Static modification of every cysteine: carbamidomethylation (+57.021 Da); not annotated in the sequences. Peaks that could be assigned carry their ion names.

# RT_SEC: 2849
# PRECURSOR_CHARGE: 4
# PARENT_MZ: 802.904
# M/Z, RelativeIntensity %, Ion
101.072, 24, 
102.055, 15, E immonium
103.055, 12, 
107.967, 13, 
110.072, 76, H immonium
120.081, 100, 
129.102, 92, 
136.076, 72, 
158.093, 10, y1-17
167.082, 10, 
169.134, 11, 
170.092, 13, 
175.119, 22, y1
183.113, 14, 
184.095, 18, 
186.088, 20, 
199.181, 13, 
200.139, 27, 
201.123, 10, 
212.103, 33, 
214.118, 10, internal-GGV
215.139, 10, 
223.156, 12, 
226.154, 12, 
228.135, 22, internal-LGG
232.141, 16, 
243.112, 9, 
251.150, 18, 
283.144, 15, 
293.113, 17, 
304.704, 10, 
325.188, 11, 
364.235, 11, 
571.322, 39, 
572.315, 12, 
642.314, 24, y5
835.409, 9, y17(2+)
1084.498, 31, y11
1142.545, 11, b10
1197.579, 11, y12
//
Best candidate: GDITK(succ)LEVDAIVNAANSSLLGGGGVDGCIHR
Match probability: 60%
Competing matches: n/a
Observed mass: 3207.587 Da

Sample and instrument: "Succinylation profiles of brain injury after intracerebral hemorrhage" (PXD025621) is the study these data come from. Material from Mus musculus was analysed. Conditions of this sample: strain: C57BL/6; material: brain tissue; treatment: sham (saline injection); time: 3 days after surgery; extract: succinyllysine-enriched peptides. Digestion of the proteins employed trypsin. Setup: Q Exactive HF, HCD.